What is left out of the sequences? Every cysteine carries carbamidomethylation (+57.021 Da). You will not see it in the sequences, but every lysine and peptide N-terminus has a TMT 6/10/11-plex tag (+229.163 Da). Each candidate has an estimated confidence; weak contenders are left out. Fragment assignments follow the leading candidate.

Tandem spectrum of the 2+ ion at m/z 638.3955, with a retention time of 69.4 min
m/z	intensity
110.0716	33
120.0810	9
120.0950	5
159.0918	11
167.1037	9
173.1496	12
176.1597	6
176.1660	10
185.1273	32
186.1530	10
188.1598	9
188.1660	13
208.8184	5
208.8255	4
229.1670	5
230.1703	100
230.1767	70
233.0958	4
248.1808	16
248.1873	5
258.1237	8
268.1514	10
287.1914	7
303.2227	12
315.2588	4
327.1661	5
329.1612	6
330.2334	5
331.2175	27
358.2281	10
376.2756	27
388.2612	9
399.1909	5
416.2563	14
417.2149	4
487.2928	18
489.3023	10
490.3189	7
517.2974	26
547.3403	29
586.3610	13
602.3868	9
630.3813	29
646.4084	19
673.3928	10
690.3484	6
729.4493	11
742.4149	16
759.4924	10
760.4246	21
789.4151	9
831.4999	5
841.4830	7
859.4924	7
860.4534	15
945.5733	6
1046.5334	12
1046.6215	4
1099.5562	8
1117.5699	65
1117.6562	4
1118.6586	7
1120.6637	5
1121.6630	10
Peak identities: 159.09 -> imm W | 230.17 -> whole tag | 303.22 -> a1 | 331.22 -> b1 | 376.28 -> y1 | 489.30 -> a2 | 490.32 -> y2 | 517.30 -> b2 | 547.34 -> y3 | 602.39 -> a3 | 630.38 -> b3 | 646.41 -> y4 | 729.45 -> b4 | 759.49 -> y5 | 945.57 -> y6
Proposed sequence: TWLVGNK
P(correct): 99%
Mods: only the fixed ones
Formula: C54[13C]8H100N12[15N]2O14
Mass error: +0.9 ppm
Intensity explained: 36%
Source protein: Tuberin (TSC2, P49815)
Protein positions: 1059-1065
Protein's organism: Homo sapiens
Order taken from the database: none

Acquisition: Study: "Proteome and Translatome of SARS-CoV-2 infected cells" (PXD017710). Biological source: Homo sapiens. Digestion was done with trypsin. The spectra come from Q Exactive HF, and fragmentation was by HCD.